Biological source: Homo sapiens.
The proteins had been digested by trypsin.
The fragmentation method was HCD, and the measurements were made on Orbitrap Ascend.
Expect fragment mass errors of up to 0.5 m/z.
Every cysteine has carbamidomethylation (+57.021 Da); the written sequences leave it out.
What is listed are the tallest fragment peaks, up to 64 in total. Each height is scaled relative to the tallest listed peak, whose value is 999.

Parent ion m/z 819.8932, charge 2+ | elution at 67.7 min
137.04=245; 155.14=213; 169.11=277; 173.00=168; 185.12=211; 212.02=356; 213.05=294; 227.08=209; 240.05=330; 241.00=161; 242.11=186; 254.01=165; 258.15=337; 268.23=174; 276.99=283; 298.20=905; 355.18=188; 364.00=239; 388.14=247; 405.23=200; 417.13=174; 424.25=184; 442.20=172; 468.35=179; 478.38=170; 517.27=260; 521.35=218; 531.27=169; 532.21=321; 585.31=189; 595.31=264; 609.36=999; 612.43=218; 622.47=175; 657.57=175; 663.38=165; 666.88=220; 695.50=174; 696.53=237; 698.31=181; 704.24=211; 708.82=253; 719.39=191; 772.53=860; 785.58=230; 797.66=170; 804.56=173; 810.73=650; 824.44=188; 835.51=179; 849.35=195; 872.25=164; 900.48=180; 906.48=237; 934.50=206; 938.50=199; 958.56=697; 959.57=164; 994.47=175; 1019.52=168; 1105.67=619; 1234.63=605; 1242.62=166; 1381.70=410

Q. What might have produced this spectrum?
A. QEFEFWYPVDLR(+10.01)
Posterior probability: 0.99

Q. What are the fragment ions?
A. 185.12 is y1+, 298.20 is y2+, 609.36 is y5+, 772.53 is y6+, 958.56 is y7+, 1105.67 is y8+, 1234.63 is y9+, 1381.70 is y10+, 258.15 is b2+, 405.23 is b3+, 240.05 is b2-H2O+, 388.14 is b3-NH3+, 517.27 is b4-NH3+, 663.38 is b5-H2O+, 849.35 is b6-H2O+, 810.73 is parent-H2O++, 959.57 is y7+ iso1

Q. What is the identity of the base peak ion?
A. The annotation at m/z 609.36 is y5+, which stands for the last 5 residues (PVDLR), charge 1+.